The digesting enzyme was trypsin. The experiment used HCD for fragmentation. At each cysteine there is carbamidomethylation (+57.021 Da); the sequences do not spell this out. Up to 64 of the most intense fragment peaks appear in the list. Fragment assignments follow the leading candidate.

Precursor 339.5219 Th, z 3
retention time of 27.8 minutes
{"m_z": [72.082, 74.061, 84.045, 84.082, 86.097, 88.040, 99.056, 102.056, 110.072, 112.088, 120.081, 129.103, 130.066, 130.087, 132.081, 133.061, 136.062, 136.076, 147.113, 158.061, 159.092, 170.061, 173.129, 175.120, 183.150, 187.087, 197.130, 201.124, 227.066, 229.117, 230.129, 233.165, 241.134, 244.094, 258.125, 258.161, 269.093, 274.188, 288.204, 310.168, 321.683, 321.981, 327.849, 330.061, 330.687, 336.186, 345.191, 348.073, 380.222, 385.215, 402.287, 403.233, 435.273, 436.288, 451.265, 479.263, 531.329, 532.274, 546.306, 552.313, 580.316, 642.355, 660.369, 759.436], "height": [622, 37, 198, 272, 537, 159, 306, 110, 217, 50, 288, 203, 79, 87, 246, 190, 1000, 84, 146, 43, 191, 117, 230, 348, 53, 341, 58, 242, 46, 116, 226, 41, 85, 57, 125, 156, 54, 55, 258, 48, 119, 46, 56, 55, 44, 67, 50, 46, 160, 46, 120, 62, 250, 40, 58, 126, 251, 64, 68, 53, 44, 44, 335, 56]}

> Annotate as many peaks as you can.
| m/z | ion |
|---|---|
| 147.113 | y1+ |
| 74.061 | y1++ |
| 402.287 | y3+ |
| 531.329 | y4+ |
| 660.369 | y5+ |
| 330.687 | y5++ |
| 759.436 | y6+ |
| 380.222 | y6++ |
| 258.125 | b2+ |
| 129.103 | y1-H2O+ |
| 130.087 | y1-NH3+ |
| 642.355 | y5-H2O+ |
| 321.683 | y5-H2O++ |
| 230.129 | a2+ |
| 72.082 | imm(V) |
| 84.045 | imm(E-H2O) |
| 84.082 | imm(K-NH3) |
| 102.056 | imm(E) |
| 112.088 | imm(R-NH3) |
| 159.092 | imm(W) |

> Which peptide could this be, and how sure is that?
AWVEEVRK
Estimated confidence: confident
Lower-ranked matches: -

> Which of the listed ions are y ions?
y1, y3, y4, y5 and y6.